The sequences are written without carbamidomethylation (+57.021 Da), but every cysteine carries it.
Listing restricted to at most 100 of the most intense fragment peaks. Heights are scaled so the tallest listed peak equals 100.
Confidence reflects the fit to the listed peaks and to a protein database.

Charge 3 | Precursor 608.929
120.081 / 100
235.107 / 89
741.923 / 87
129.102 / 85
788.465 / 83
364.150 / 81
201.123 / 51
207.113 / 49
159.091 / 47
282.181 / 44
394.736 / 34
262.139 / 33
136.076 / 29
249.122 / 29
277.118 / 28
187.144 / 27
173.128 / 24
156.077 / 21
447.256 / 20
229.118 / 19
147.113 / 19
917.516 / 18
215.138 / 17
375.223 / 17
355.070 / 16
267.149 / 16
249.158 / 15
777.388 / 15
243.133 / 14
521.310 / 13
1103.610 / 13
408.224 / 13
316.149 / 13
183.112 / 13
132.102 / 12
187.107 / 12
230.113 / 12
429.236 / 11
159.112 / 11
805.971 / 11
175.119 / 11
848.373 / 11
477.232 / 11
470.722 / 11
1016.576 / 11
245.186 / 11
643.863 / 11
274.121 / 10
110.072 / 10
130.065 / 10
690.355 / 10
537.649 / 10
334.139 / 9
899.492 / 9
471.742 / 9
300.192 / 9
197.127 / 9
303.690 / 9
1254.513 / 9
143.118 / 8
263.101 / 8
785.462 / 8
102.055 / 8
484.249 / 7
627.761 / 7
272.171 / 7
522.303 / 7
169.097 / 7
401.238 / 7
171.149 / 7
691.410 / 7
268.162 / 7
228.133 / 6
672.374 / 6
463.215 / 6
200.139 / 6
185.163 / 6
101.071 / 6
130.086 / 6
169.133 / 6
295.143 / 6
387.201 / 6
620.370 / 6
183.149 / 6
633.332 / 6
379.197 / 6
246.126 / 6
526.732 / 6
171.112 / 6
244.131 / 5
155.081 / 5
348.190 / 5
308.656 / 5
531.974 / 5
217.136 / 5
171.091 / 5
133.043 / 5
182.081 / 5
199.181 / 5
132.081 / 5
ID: FEFFSDGFADDDEKR, 90%
PTMs: none | Intensity explained: 12% | Bonds covered: 5 of 14 | Measured neutral mass: 1823.765 Da | Order taken from the database: F1-E2, S5-D6, G7-F8, A9-K14
Ion assignments: 175.119 y1; 848.373 y7; 526.732 y9++; 1254.513 y11; 627.761 y11++; 277.118 b2; 249.122 a2; 102.055 imm(E); 120.081 imm(F)
Further peaks fit a co-eluting peptide: ISVEPAVLNFK (2+, m/z 608.85): 147.113 y1; 201.123 b2; 300.192 b3; 408.224 y3; 429.236 b4; 521.310 y4; 620.370 y5; 691.410 y6; 788.465 y7; 1016.576 y9; 1103.610 y10

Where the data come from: Organism of origin: Arabidopsis thaliana. Sample conditions: material: anthers; time: flower stage 12-15; genotype: QQS overexpression (35S:QQS-Flag); extract: anti-FLAG immunoprecipitation. The enzyme used for digestion was trypsin. The fragmentation method was HCD, and the measurements were made on LTQ.